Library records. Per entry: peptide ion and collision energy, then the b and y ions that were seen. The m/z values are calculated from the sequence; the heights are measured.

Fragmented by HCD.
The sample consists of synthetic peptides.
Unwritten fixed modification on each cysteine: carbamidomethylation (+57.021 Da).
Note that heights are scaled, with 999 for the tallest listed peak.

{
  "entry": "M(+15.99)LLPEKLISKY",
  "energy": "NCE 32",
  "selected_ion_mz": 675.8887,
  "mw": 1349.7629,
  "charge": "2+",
  "mzs": [977.567,261.127,374.211,1090.651,489.287,397.208,310.176,545.829,954.569,841.485,182.081,751.471,510.292,623.376,1041.601,880.514,602.371,600.306,1203.735,585.352,728.401],
  "intensities": [999,898,828,182,168,161,120,109,103,92,82,81,66,57,35,31,17,16,15,11,11],
  "label": ["y8","b2","b3","y9","y8^2+","y3","y2","y9^2+","b8","b7","y1","y6","y4","y5","b9","y7","y10^2+","b5","y10","b10^2+","b6"]
}

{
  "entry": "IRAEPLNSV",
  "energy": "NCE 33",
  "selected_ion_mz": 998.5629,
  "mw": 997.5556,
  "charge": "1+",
  "mzs": [470.272,529.298,794.452,270.192,341.230,319.161,881.484],
  "intensities": [999,633,197,160,133,121,114],
  "label": ["b4","y5","b7","b2","b3","y3","b8"]
}

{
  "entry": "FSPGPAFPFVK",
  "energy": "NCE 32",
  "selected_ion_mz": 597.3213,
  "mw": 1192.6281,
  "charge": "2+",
  "mzs": [480.271,403.234,862.482,805.461,147.113,959.535,490.302,235.108,637.371,431.745,246.181],
  "intensities": [999,581,505,367,270,254,206,145,141,106,91],
  "label": ["y9^2+","y7^2+","y8","y7","y1","y9","y4","b2","y5","y8^2+","y2"]
}

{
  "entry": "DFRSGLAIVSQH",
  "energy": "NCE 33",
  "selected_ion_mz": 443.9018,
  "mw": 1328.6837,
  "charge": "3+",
  "mzs": [156.077,747.378,470.236,371.167,676.341,563.257,583.320,860.462,284.135,654.357,235.622,419.204,292.164,374.193,338.674,506.236,263.103,282.132],
  "intensities": [999,835,721,637,413,194,174,129,84,65,63,37,36,34,26,12,10,9],
  "label": ["y1","b7","y4","y3","b6","b5","y5","b8","y2","y6","y4^2+","b3","y5^2+","b7^2+","b6^2+","b4","b2","b5^2+"]
}